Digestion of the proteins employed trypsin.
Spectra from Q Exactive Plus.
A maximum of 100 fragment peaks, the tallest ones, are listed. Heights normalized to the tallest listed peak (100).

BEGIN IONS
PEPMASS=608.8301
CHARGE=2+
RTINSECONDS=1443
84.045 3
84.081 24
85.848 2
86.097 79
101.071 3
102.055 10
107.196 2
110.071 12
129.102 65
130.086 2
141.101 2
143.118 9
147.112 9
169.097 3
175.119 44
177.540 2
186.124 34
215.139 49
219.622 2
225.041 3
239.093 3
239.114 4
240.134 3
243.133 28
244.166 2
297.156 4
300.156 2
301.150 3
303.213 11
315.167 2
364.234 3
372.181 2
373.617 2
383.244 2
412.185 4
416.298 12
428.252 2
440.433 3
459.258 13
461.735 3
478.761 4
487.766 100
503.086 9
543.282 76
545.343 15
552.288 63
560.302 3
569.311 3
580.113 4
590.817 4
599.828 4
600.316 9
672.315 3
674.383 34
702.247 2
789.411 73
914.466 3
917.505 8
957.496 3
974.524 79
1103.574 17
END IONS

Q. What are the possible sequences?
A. IEGKDEEIKR
Confidence: 0.99
Other candidates: none close

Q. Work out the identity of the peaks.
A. immonium E-H2O 84.045, immonium K-NH3 84.081, immonium L/I 86.097, immonium E 102.055, y1+ 175.119, internal-GK 186.124, a2+ 215.139, b2+ 243.133, internal-EGK-H2O 297.156, b3+ 300.156, internal-GKD 301.150, y2+ 303.213, internal-EGK 315.167, y3+ 416.298, b4+ 428.252, y7++ 459.258, y8-H2O++ 478.761, y8++ 487.766, b5+ 543.282, y4+ 545.343, y9++ 552.288, prec-H2O++ 599.828, prec-NH3++ 600.316, b6+ 672.315, y5+ 674.383, y6+ 789.411, y7+ 917.505, y8-NH3+ 957.496, y8+ 974.524, y9+ 1103.574

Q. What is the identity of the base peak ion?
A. The peak at m/z 487.766 is the ion y8++, which here means the last 8 residues (GKDEEIKR), charge 2+.

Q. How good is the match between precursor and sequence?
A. Calculated m/z: 608.8302; error: -0.2 ppm.

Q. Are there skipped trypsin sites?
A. Missed sites: 2, after K4 and K9.

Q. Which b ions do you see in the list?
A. b2, b3, b4, b5 and b6.